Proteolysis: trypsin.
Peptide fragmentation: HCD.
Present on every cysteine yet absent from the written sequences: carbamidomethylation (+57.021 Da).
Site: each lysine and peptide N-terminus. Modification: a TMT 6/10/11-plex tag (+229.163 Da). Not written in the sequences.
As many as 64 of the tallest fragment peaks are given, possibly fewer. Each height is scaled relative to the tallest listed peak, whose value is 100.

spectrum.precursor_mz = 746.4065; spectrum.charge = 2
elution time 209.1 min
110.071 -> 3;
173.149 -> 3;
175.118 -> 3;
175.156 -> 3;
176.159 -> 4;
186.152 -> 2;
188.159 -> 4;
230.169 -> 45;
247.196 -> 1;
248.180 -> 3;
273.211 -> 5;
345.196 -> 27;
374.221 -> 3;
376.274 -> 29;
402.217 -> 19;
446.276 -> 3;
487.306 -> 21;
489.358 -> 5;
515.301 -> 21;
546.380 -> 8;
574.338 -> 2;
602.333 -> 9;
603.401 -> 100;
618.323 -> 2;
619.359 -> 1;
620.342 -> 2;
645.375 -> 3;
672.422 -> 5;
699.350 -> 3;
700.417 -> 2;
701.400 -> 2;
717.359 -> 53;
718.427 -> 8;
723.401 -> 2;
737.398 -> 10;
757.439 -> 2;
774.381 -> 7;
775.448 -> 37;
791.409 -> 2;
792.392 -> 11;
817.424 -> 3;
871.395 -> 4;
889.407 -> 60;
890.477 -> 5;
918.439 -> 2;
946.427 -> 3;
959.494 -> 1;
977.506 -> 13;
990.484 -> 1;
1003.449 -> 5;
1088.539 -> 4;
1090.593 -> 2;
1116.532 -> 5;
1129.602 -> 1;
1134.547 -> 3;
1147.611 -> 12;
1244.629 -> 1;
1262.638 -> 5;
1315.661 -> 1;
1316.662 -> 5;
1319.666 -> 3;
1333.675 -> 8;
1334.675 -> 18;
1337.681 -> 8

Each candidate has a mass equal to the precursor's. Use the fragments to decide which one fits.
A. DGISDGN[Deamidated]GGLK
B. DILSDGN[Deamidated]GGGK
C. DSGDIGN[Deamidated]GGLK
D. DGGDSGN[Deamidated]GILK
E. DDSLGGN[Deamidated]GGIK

DGISDGN[Deamidated]GGLK, listed as A.

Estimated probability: 0.99
Assignments: 603.401 [y4] | 889.407 [b7] | 717.359 [b5] | 230.169 [tag ion] | 775.448 [y6] | 376.274 [y1] | 345.196 [b1] | 487.306 [a3] | 515.301 [b3] | 402.217 [b2] | 977.506 [y8] | 1147.611 [y10] | 737.398 [precursor-H2O^2+] | 602.333 [b4] | 718.427 [y5] | 546.380 [y3] | 774.381 [b6] | 890.477 [y7] | 1116.532 [b10] | 1003.449 [b9] | 489.358 [y2] | 1088.539 [a10] | 871.395 [b7-H2O] | 374.221 [a2] | 699.350 [b5-H2O] | 946.427 [b8] | 701.400 [y5-NH3] | 918.439 [a8] | 574.338 [a4] | 1090.593 [y9] | 1129.602 [y10-H2O] | 959.494 [y8-H2O]